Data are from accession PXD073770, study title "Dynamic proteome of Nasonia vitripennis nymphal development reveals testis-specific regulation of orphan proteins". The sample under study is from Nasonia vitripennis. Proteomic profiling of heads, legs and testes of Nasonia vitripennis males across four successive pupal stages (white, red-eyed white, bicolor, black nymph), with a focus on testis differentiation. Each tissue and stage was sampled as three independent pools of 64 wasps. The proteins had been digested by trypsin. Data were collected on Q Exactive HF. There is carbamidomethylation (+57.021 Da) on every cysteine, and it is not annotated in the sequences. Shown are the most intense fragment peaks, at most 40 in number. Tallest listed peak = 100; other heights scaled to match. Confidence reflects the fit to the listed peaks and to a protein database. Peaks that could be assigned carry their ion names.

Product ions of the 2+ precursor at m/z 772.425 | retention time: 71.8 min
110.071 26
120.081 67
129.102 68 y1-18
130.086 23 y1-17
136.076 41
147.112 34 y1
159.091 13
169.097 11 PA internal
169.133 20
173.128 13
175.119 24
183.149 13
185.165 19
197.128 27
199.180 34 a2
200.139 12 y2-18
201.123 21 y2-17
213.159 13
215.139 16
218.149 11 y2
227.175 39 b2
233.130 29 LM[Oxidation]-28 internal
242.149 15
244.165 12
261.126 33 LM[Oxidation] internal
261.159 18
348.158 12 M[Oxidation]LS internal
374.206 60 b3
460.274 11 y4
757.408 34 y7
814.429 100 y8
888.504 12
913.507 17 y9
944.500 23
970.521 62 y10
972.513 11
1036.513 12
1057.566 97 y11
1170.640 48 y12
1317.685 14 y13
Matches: {"LLM[Oxidation]LSGVGPAEELAK": "very strong"}
Modifications: oxidation on M3
Theoretical neutral mass: 1542.8327 Da
Share of listed intensity explained: 66%
Protein: Glucose-methanol-choline oxidoreductase N-terminal domain-containing protein (A0A7M7QMT9)
Neutral mass: 1542.835 Da
Order not fixed by the main ion series: P9-E11, E12-L13